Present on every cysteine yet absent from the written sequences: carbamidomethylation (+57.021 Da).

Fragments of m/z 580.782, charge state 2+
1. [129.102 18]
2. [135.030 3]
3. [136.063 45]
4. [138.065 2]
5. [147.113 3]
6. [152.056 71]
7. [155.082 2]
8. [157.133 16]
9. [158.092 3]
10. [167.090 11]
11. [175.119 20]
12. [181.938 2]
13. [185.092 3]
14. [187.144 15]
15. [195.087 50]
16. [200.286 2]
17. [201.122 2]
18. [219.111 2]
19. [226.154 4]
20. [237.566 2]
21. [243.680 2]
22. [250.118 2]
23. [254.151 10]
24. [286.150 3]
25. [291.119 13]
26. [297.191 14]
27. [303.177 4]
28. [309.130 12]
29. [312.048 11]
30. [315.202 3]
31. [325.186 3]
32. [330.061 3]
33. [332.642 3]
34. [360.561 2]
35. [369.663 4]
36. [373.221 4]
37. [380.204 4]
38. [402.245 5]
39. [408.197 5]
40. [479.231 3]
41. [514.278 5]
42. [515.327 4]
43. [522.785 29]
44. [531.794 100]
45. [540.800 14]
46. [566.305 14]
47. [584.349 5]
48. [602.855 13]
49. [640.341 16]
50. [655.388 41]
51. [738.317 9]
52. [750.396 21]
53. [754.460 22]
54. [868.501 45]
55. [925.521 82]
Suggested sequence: HGNVAS(+79.97)LVQR (99%)
Elemental formula: C45H78N17O17P; Matched intensity: 54%; Backbone bonds with an ion: 8 of 9; Order not shown by the fragments: H1-G2
Explained peaks:
y1+ +R: 175.12
y2+ +Q: 303.18
y3+ +V: 402.25
y4+ +L: 515.33
b2+ +HG: 195.09
b3+ +N: 309.13
b4+ +V: 408.20
b5+ +A: 479.23
y1-NH3+: 158.09
y2-NH3+: 286.15
y5-H3PO4+: 584.35
y6-H3PO4+: 655.39
y7-H3PO4+: 754.46
y8-H3PO4+: 868.50
y9-H3PO4+: 925.52
b3-H2O+: 291.12
a2+: 167.09
a4+: 380.20
precursor-H3PO4++: 531.79

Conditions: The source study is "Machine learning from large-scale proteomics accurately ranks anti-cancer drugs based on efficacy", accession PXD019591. Sample: Homo sapiens. The sample: material: cancer cell line. Protease: trypsin. Spectrometer: Q Exactive Plus.